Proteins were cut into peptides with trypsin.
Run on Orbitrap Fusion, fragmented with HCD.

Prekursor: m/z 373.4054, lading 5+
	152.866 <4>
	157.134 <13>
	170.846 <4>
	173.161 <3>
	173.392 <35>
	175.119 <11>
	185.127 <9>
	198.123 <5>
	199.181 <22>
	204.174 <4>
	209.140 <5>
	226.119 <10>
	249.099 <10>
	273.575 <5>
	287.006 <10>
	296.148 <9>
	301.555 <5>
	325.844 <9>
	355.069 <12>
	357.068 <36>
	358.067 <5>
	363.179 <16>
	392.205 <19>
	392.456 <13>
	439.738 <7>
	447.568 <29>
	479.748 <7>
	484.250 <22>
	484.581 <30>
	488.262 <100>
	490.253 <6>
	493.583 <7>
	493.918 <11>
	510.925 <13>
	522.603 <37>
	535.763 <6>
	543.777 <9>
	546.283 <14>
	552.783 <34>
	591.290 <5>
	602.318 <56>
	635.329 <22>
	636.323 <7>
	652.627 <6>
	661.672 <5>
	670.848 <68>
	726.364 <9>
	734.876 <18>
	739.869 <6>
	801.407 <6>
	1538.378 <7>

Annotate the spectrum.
[(157.134, "LA-CO internal"), (175.119, "y(1)"), (185.127, "LA internal"), (198.123, "PQ-CO internal"), (199.181, "a(2)"), (226.119, "PQ internal"), (325.844, "y(8)+++"), (363.179, "PQH internal"), (439.738, "y(7)++"), (447.568, "y(11)+++"), (479.748, "y(8)-NH3++"), (488.262, "y(8)++"), (490.253, "y(12)+++"), (522.603, "y(13)+++"), (543.777, "y(9)-H2O++"), (546.283, "y(14)+++"), (552.783, "y(9)++"), (591.290, "PQHVE internal"), (602.318, "y(10)++"), (635.329, "y(5)"), (670.848, "y(11)++"), (726.364, "y(12)-NH3++"), (734.876, "y(12)++")]

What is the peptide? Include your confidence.
LLAPQHVEPSRPPHER (firm)